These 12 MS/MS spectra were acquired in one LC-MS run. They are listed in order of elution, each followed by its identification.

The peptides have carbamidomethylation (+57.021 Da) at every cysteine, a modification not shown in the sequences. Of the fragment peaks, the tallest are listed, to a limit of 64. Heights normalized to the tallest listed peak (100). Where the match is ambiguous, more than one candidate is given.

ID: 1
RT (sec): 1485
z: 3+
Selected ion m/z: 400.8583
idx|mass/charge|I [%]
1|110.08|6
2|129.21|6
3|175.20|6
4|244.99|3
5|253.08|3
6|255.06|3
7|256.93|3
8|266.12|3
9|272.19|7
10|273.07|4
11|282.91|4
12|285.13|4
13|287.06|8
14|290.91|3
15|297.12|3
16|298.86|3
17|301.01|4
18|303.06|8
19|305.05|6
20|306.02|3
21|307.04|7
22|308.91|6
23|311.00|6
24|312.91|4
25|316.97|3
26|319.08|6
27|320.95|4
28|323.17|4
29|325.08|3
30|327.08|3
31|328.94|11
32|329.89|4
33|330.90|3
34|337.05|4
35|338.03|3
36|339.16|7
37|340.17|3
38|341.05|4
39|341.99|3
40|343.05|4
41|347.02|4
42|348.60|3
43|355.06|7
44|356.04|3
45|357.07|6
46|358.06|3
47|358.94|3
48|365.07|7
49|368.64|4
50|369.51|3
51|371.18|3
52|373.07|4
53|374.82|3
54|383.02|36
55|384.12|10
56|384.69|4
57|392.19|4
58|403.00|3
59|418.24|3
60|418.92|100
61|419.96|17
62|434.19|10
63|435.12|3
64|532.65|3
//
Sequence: HKEEDKGSDR
Probability: 0.90
Not ruled out: none
Interpreted peaks:
y1: 175.20
b2: 266.12
y4: 434.19
y4 13C: 435.12

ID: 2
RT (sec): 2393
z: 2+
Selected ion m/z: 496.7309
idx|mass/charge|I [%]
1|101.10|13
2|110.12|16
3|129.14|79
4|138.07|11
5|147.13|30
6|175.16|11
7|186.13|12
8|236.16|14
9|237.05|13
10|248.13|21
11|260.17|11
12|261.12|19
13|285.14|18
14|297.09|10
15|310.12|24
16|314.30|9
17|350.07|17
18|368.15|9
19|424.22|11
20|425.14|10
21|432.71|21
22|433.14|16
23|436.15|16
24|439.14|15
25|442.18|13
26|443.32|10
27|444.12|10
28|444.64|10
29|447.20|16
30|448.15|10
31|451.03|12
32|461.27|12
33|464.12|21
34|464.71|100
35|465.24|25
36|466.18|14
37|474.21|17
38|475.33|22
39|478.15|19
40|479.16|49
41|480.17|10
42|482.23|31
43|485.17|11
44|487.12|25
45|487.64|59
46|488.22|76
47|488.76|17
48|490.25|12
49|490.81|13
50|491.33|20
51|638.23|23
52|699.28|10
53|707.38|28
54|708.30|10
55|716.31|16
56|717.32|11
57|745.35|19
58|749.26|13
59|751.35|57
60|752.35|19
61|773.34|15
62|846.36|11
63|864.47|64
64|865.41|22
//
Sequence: HM(ox)SDLVM(ox)K
Probability: 0.90
Not ruled out: none
Interpreted peaks:
y1-H2O: 129.14
y1: 147.13
b2: 285.14
b4: 487.12
precursor-H2O^2: 487.64
b6: 699.28
b7: 846.36

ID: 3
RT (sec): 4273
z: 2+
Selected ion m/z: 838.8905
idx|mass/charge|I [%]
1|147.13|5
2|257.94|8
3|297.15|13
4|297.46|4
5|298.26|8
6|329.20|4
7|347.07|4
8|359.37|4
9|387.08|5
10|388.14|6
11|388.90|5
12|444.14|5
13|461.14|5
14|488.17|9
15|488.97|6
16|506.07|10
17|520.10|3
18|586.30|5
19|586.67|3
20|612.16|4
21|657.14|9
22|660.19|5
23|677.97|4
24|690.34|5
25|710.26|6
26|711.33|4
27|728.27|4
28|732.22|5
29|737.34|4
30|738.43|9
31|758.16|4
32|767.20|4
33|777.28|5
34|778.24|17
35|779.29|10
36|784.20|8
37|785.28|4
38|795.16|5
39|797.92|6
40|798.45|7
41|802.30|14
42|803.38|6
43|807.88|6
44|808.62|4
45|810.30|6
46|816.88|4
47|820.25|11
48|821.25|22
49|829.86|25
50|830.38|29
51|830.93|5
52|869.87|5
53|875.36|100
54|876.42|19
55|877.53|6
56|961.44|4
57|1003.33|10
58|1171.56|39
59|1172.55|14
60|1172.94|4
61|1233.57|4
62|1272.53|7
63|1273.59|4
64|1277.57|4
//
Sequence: QEM(ox)TPAQPPGSSFQR
Probability: 0.90
Not ruled out: none
Interpreted peaks:
b2: 257.94
b3-H2O: 387.08
b3-NH3: 388.14
b4-H2O: 488.17
b4: 506.07
y4-NH3: 520.10
b6-NH3: 657.14
y13^2: 710.26
y7: 778.24
y7 13C: 779.29
b7-H2O: 784.20
b7: 802.30
b7 13C: 803.38
precursor-H2O^2: 829.86
y8: 875.36
y8 13C: 876.42
y9: 1003.33
y11: 1171.56
y11 13C: 1172.55
y12: 1272.53
y12 13C: 1273.59

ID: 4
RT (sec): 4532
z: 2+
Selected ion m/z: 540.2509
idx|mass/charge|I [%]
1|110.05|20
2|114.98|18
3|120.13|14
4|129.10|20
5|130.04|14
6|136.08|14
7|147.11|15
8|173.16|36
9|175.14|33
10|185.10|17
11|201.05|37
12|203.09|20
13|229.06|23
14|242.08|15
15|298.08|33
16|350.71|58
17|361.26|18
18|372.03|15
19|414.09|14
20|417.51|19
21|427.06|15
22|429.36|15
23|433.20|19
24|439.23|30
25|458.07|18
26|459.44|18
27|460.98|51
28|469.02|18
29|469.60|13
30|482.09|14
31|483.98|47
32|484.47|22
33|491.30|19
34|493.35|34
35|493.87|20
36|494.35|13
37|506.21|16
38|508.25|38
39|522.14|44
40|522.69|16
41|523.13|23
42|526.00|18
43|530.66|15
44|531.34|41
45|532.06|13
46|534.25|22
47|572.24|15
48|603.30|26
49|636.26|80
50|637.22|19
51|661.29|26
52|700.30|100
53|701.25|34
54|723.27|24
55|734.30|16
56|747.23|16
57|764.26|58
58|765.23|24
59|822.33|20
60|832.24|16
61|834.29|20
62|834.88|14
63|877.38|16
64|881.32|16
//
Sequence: DSLQQM(ox)WR
Probability: 0.99
Not ruled out: none
Interpreted peaks:
y1 or a2: 175.14
b2-H2O: 185.10
b2: 203.09
b3-H2O: 298.08
y2: 361.26
y6^2: 439.23
y3-NH3: 491.30
y3: 508.25
precursor-H2O^2: 531.34
b5: 572.24
y4: 636.26
y4 13C: 637.22
y5: 764.26
y5 13C: 765.23
y6: 877.38

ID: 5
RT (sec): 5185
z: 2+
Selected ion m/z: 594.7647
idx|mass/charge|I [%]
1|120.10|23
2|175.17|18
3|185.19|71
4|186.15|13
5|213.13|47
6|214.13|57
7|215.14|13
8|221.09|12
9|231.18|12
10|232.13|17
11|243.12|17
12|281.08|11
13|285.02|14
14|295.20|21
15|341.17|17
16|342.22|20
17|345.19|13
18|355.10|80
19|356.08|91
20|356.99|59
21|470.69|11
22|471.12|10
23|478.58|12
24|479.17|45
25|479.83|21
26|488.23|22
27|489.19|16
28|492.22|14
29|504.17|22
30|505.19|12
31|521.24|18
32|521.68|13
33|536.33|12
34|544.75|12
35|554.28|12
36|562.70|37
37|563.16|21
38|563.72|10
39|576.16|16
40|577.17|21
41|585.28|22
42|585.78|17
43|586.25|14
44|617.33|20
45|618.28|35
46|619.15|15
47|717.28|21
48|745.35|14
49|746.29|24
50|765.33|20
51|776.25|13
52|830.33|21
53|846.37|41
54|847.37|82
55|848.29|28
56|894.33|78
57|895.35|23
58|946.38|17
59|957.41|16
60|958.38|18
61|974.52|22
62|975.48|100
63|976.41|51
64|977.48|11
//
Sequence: FM(ox)ECLM(ox)IGR
Probability: 0.90
Not ruled out: none
Interpreted peaks:
y1: 175.17
y2-H2O: 214.13
y2: 232.13
b2: 295.20
y3: 345.19
y4: 492.22
y8^2: 521.24
precursor-H2O^2: 585.78
y6: 765.33
y7: 894.33
y7 13C: 895.35
b7: 957.41

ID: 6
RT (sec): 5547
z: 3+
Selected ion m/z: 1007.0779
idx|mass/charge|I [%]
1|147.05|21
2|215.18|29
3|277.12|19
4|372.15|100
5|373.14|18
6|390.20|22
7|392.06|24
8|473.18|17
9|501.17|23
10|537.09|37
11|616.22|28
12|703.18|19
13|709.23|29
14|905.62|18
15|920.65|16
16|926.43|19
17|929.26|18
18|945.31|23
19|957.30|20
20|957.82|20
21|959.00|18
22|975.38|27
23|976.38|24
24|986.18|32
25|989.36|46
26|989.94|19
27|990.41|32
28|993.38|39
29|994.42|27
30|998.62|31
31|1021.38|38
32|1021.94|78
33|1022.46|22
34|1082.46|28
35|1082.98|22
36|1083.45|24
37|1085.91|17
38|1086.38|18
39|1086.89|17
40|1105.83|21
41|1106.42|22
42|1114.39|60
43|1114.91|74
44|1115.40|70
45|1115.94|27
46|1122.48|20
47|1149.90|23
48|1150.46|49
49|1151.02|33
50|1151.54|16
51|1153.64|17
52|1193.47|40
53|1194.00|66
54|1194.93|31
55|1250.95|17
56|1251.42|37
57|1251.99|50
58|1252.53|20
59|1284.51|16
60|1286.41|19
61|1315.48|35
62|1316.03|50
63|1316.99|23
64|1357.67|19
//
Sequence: ELM(ox)EDSAGEGATQFHDYEGGGIGDGEGM(ox)K
Probability: 0.90
Not ruled out: none
Interpreted peaks:
y1: 147.05
a2: 215.18
y2-NH3: 277.12
b3-H2O: 372.15
b3-H2O 13C: 373.14
b3: 390.20
b4-H2O: 501.17
y5: 537.09
b5-H2O: 616.22
b6-H2O: 703.18
y7: 709.23
y27^3: 926.43
y18^2: 957.82
y11-H2O: 975.38
y11: 993.38
y11 13C: 994.42
y20^2: 1021.38
y21^2: 1086.38
b11: 1106.42
y22^2: 1114.91
y12: 1122.48
y23^2: 1150.46
y24^2: 1193.47
y25^2: 1251.42
y26^2: 1316.03

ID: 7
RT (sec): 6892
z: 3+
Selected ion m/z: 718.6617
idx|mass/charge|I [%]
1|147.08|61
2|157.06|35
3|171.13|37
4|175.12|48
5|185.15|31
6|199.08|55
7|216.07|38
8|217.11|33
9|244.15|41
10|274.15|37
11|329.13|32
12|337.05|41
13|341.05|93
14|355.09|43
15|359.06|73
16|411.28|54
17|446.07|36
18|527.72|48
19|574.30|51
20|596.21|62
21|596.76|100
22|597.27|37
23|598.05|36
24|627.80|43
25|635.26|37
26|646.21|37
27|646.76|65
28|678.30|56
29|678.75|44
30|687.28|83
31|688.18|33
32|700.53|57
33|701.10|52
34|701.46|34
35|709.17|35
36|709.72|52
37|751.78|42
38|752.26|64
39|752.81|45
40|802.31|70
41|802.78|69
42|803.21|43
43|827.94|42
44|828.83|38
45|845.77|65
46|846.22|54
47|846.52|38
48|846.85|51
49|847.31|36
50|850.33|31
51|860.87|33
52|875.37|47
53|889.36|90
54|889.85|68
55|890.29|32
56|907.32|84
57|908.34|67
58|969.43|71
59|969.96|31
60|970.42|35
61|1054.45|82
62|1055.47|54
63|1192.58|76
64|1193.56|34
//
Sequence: ESCSSTFTSIM(ox)GYLYHVR
Probability: 0.99
Not ruled out: none
Interpreted peaks:
y1-H2O: 157.06
y1: 175.12
y2: 274.15
y3: 411.28
y4: 574.30
y10^2: 627.80
y11^2: 678.30
y5: 687.28
y5 13C: 688.18
y12^2: 752.26
y13^2: 802.31
y14^2: 845.77
y6: 850.33
y15^2: 889.85
y7: 907.32
y16^2: 969.43
y8: 1054.45
y8 13C: 1055.47

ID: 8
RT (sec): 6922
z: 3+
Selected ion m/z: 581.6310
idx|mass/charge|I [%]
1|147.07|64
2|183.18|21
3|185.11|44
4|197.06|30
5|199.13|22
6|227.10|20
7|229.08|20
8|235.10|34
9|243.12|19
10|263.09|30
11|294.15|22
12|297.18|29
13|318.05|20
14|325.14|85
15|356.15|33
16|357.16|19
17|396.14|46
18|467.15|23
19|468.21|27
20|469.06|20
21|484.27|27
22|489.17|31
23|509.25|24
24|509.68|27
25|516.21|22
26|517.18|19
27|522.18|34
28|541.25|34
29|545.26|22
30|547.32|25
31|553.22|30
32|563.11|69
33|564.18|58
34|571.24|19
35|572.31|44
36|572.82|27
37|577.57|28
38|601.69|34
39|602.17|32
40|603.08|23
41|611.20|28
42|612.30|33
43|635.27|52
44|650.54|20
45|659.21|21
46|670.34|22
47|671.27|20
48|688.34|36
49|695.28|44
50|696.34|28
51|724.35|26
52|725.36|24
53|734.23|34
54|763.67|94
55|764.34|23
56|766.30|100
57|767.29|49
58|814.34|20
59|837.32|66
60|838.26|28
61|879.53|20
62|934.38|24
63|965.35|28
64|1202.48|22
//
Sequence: ANQNIPEELVLM(ox)AER
Probability: 0.90
Not ruled out: none
Interpreted peaks:
y5^2: 318.05
y8^2: 489.17
y4: 522.18
b5: 541.25
y9^2: 553.22
y10^2: 601.69
b11^2: 611.20
y5: 635.27
y6: 734.23
y10: 1202.48

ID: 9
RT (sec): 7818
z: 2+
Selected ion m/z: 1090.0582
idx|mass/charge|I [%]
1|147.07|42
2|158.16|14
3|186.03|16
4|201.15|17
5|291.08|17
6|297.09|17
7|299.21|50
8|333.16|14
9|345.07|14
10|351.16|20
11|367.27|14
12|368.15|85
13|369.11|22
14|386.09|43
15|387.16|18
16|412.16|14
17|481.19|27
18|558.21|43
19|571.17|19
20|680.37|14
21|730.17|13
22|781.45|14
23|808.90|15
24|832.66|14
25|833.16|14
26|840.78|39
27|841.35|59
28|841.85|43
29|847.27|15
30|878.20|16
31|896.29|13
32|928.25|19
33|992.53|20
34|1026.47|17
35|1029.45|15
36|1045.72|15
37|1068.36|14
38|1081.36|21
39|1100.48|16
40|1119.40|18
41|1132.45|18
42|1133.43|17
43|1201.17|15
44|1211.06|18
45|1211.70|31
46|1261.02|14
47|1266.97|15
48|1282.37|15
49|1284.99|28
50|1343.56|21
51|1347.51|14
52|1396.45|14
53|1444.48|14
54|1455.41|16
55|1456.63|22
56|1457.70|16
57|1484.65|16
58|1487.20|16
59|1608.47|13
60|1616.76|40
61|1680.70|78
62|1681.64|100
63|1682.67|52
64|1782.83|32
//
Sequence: NAISLPQLNQATYDSLVM(ox)GK
Probability: 0.99
Not ruled out: none
Interpreted peaks:
y1: 147.07
a2: 158.16
b2: 186.03
b3: 299.21
y3-H2O: 333.16
y3: 351.16
b4-H2O: 368.15
b4: 386.09
b5-H2O: 481.19
y15^2: 841.35
y8: 928.25
y9: 1029.45
precursor-H2O^2: 1081.36
y10: 1100.48
b11-H2O: 1132.45
b15: 1616.76
y15: 1680.70
y15 13C: 1681.64

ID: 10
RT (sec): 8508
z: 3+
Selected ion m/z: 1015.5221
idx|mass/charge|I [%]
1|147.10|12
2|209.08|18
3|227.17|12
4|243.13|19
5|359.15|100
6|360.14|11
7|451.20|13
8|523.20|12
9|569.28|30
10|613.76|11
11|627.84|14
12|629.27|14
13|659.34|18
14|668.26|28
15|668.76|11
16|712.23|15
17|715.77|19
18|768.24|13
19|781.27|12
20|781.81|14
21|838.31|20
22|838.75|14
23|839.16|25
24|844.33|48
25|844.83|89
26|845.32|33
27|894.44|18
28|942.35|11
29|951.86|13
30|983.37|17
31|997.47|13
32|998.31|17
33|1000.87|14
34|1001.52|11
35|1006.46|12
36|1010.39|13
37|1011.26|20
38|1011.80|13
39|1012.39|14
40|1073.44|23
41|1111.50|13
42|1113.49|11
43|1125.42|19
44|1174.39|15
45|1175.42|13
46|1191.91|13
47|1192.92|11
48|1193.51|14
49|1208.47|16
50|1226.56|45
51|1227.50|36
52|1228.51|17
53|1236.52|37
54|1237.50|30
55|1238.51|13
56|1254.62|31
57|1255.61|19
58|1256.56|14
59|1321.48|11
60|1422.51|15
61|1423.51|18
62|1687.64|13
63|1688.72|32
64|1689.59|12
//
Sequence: LPPTNCISELTPVISSVYTQM(ox)QPIPSR
Probability: 0.90
Not ruled out: none
Interpreted peaks:
y3: 359.15
y3 13C: 360.14
b5: 523.20
y5: 569.28
b11^2: 613.76
y11^2: 668.26
b13^2 or y12^2: 712.23
y7: 844.33
y9: 1073.44
b10 or y20^2: 1125.42
b21^2: 1174.39
b11-H2O: 1208.47
b11: 1226.56
b11 13C: 1227.50
y10: 1236.52
y10 13C: 1237.50

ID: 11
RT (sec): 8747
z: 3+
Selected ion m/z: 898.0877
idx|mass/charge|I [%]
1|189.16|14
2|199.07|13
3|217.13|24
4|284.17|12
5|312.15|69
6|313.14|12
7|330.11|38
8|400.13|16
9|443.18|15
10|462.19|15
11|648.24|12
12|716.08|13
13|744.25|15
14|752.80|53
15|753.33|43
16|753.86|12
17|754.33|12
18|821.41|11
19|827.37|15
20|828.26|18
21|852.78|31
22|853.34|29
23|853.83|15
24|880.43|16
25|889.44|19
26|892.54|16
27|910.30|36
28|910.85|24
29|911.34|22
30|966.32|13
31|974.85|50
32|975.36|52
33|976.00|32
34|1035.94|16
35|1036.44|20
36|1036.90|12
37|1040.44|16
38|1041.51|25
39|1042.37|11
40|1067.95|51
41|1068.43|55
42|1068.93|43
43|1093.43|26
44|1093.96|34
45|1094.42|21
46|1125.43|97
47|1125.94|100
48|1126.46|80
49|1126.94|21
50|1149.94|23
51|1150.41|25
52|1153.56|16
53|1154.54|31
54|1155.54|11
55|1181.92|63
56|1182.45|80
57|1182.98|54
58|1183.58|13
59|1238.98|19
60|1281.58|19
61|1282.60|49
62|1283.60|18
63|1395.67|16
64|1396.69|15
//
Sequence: DTILDWEDSLPDRDLM(ox)LADEASR
Probability: 0.99
Not ruled out: none
Interpreted peaks:
a2: 189.16
b2-H2O: 199.07
b2: 217.13
b3-H2O: 312.15
b3: 330.11
b4: 443.18
y4: 462.19
y6: 648.24
y13^2: 752.80
b14-H2O^2: 827.37
y15^2: 852.78
y16^2: 910.30
y17^2: 975.36
y18^2: 1068.43
y19^2: 1125.94
y20^2: 1182.45
y21^2: 1238.98

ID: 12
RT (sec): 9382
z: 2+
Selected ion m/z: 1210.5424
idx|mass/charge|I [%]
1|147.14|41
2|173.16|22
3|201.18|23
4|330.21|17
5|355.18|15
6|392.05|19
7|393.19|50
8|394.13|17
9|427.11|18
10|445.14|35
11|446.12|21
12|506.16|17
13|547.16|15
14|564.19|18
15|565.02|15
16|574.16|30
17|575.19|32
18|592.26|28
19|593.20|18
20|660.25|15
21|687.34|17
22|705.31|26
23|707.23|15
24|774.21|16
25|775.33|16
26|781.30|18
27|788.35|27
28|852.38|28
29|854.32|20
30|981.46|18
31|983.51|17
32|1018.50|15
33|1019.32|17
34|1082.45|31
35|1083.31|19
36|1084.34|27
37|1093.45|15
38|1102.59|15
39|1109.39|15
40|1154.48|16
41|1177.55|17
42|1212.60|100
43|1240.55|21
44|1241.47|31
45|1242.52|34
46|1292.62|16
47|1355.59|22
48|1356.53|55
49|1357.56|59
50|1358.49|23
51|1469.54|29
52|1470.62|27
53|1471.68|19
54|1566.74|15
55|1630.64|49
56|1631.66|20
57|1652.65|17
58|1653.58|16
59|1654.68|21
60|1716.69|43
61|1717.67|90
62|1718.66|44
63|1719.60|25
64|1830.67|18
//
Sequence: SIEDFLSCLDSATEACDIM(ox)VK
Probability: 0.99
Not ruled out: none
Interpreted peaks:
y1: 147.14
a2: 173.16
b2: 201.18
b3: 330.21
y3: 393.19
y3 13C: 394.13
b4-H2O: 427.11
b4: 445.14
y4: 506.16
a5: 564.19
b5-H2O: 574.16
b5: 592.26
b6-H2O: 687.34
b6: 705.31
b7-H2O: 774.21
y6: 781.30
y7: 852.38
y8: 981.46
y9: 1082.45
y9 13C: 1083.31
y11: 1240.55
y12: 1355.59

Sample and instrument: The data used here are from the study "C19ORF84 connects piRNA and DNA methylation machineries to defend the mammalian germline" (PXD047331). Sampled organism(s): Mus musculus. The digesting enzyme was trypsin. Spectra from Orbitrap Fusion Lumos, fragmentation method HCD. Fragments were measured at unit resolution, so match them within 0.5 m/z.